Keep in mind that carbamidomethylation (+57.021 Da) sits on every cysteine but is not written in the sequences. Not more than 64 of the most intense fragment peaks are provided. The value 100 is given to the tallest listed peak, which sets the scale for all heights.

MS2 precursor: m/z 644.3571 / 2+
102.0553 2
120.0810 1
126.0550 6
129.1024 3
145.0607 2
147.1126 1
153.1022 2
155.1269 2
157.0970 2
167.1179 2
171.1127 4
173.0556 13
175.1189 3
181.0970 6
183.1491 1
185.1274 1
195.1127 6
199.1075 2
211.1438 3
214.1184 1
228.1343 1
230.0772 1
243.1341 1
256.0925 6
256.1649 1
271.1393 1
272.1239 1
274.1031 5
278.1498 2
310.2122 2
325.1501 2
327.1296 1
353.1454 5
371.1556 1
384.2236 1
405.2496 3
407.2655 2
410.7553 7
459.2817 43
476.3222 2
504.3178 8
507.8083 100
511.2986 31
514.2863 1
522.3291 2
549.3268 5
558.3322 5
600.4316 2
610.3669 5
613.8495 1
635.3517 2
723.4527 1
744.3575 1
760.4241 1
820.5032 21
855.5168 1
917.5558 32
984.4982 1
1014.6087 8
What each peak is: 507.8083 is y10++, 459.2817 is y9++, 917.5558 is y9, 511.2986 is y5, 820.5032 is y8, 173.0556 is b1, 1014.6087 is y10, 504.3178 is int(PPPLV), 410.7553 is y8++, 181.0970 is int(TP-H2O), 195.1127 is int(PP), 256.0925 is b2-H2O, 353.1454 is b3-H2O, 558.3322 is y11++, 610.3669 is y6, 274.1031 is b2, 549.3268 is y11-H2O++, 171.1127 is int(TP-CO), 175.1189 is y1, 405.2496 is int(PPPL), 211.1438 is int(PL), 199.1075 is int(TP), 167.1179 is int(PP-CO), 145.0607 is a1, 635.3517 is p-H2O++, 102.0553 is imm(E), 407.2655 is int(PPLV), 310.2122 is int(PLV), 723.4527 is y7, 371.1556 is b3, 183.1491 is int(PL-CO)
Top candidate: [Carbamyl]-ETPPPLVPPAAR [0.99]
Mass error: +1.1 ppm
Share of listed intensity explained: 88%
Cleavages seen: 8 of 11
Source protein: Methylosome protein WDR77 (WDR77, Q9BQA1)
Organism: Homo sapiens
Stretches of unproven order: P8-A11

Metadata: This one is from Homo sapiens. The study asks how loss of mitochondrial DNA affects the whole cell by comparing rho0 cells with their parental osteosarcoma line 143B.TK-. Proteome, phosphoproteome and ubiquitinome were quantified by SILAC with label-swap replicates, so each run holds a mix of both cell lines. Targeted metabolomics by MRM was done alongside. The sample: material: cells; strain: 143B.TK- and its rho0 derivative (mixed); method: SILAC labelling, Q Exactive; silac mix: rho0 cells versus parental 143B.TK- cells. Digestion: trypsin. The peptide ions were fragmented by HCD.